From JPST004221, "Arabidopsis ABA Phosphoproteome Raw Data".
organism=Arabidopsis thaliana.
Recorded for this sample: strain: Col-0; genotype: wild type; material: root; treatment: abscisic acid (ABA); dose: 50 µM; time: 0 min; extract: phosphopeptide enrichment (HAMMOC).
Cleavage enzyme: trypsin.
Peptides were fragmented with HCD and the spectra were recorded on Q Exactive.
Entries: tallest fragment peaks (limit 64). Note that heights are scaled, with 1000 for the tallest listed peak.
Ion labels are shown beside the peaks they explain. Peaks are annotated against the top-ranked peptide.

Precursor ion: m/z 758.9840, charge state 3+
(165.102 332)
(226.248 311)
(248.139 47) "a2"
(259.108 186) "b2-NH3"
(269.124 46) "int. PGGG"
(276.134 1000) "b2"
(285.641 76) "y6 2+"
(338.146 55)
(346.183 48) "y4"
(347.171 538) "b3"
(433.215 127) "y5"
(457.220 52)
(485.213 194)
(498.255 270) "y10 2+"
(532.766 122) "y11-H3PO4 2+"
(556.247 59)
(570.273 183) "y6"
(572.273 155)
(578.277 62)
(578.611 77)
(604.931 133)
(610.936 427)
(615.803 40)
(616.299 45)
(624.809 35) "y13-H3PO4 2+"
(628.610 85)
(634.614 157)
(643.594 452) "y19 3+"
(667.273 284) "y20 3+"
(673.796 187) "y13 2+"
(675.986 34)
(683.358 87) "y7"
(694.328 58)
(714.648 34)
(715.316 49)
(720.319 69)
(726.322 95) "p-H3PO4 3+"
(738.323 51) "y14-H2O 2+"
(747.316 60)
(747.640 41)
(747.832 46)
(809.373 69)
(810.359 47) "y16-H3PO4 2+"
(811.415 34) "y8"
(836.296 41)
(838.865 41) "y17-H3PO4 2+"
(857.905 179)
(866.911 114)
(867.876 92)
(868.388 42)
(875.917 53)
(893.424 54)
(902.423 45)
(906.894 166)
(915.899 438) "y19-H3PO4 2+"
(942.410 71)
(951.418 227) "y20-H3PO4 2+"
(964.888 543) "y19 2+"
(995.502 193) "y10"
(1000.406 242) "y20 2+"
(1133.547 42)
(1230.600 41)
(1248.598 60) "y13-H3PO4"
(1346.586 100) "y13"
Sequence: FQAPGGGS[+79.9663]FPSS[+79.9663]PSQIHSGGGR [0.98]
Formula: C91H137N29O36P2
Explained intensity: 62%
Bonds covered: 9 of 21
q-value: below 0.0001
Precursor neutral mass: 2273.930 Da
Order not fixed by the main ion series: F1-Q2, P4-F9, P10-S12, P13-S14, G19-R22